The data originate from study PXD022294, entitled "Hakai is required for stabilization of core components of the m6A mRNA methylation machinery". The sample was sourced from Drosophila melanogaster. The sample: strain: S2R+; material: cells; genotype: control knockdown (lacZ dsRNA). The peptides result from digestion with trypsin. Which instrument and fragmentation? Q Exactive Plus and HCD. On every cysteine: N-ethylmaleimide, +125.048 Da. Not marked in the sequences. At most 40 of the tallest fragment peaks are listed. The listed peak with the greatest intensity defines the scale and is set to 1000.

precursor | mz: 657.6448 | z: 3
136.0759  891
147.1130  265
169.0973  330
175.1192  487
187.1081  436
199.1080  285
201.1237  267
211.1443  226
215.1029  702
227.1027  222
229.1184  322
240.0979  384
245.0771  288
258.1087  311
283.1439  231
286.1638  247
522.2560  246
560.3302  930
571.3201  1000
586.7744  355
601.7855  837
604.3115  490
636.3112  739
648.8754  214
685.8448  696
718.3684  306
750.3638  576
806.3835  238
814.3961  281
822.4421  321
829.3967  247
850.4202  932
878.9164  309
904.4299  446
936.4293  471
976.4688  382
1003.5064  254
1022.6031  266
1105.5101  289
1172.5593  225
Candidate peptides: {"VDEQEVVEIM(ox)DKFM(ox)AR": 0.99}
Modifications: oxidation on M10 and oxidation on M14
Formula: C83H135N21O30S2
Precursor error: +0.0 ppm
Share of listed intensity explained: 39%
Neutral mass: 1969.913 Da
Annotation: y1 175.1192, a2 187.1081, b2 215.1029, y8 2+ 522.2560, y9 2+ 586.7744, y10-CH4SO 2+ 604.3115, y10 2+ 636.3112, y11 2+ 685.8448, y12-CH4SO 2+ 718.3684, y12 2+ 750.3638, y13 2+ 814.3961, y14 2+ 878.9164, y15-CH4SO 2+ 904.4299, y15 2+ 936.4293